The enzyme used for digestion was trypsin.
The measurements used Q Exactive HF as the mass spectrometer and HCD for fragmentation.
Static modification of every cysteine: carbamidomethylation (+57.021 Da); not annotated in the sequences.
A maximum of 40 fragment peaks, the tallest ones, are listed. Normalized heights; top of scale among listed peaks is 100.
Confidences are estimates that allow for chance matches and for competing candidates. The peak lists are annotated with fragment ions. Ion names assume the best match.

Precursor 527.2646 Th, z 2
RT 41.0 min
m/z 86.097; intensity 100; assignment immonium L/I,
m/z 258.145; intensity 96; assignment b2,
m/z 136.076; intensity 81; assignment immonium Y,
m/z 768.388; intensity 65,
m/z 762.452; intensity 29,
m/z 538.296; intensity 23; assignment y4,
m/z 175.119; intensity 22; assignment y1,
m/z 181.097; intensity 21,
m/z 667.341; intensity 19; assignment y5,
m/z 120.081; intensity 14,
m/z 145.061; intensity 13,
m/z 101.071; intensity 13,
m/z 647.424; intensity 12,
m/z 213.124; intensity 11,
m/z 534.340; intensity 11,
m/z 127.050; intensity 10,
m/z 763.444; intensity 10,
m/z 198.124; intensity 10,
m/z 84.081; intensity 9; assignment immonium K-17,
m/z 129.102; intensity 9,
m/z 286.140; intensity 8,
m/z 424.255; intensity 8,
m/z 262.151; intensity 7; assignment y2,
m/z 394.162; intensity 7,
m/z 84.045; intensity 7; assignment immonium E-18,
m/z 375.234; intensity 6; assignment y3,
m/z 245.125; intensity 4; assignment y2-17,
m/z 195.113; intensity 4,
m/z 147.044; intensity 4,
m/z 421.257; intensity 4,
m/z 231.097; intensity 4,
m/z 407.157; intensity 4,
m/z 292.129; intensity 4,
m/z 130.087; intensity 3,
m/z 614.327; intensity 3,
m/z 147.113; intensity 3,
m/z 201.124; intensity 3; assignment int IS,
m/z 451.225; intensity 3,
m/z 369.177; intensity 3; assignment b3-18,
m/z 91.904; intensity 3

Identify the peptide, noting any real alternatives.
{"EKEEYISR": 0.99}